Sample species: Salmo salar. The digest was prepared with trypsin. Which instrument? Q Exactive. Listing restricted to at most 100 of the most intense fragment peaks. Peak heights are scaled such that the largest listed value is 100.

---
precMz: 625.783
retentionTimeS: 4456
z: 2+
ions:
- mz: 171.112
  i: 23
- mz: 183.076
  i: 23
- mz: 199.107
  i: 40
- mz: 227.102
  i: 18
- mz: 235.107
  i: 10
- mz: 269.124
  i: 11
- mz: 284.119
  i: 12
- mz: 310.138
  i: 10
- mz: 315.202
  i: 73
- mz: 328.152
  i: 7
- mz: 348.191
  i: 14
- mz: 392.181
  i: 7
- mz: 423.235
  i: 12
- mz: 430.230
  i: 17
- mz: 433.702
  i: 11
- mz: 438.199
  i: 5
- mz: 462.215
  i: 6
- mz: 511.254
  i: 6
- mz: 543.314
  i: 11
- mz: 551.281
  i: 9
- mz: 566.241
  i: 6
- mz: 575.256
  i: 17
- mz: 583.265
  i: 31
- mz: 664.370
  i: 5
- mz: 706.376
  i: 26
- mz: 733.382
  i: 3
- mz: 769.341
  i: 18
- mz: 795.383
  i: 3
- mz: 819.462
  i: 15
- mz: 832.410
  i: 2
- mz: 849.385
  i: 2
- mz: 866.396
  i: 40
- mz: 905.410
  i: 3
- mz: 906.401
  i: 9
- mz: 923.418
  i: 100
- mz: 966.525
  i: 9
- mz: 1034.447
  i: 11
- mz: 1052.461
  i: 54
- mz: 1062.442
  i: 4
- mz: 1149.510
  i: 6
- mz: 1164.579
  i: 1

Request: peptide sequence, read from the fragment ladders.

The precursor appears at m/z 625.783 with charge 2+; its neutral mass is 1249.551 Da.

y ions in order from the C-terminus, measured from water plus a proton (19.018):
y ion 423.235: +404.217 = a gap (residues unknown)
y ion 583.265: +160.030 = C(+57.02)
y ion 769.341: +186.076 = W
y ion 866.396: +97.055 = P
y ion 923.418: +57.022 = G
y ion 1052.461: +129.043 = E
y ion 1149.510: +97.049 = P
Delta (MH+ - last y): 101.05 = T

b-ion ladder, read starting at the N-terminus, from a single proton (1.007):
b2 199.107: +198.100 = perhaps P + T (order unknown)
b3 328.152: +129.045 = E

Combined: TPEGPWC(+57.02)(404.217 Da). These steps give only the mass of each gap.

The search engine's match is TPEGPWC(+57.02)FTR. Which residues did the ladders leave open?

404.217: FTR, 404.217 by calculation
Calculated mass 1249.555 Da; observed 1249.551 Da.

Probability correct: 0.99
Assignments:
* 423.235 = y(3)
* 583.265 = y(4)
* 769.341 = y(5)
* 866.396 = y(6)
* 433.702 = y(6)^2
* 923.418 = y(7)
* 462.215 = y(7)^2
* 1052.461 = y(8)
* 1149.510 = y(9)
* 575.256 = y(9)^2
* 199.107 = b(2)
* 328.152 = b(3)
* 566.241 = y(4)-NH3
* 905.410 = y(7)-H2O
* 1034.447 = y(8)-H2O
* 310.138 = b(3)-H2O
* 171.112 = a(2)
* 227.102 = int. PE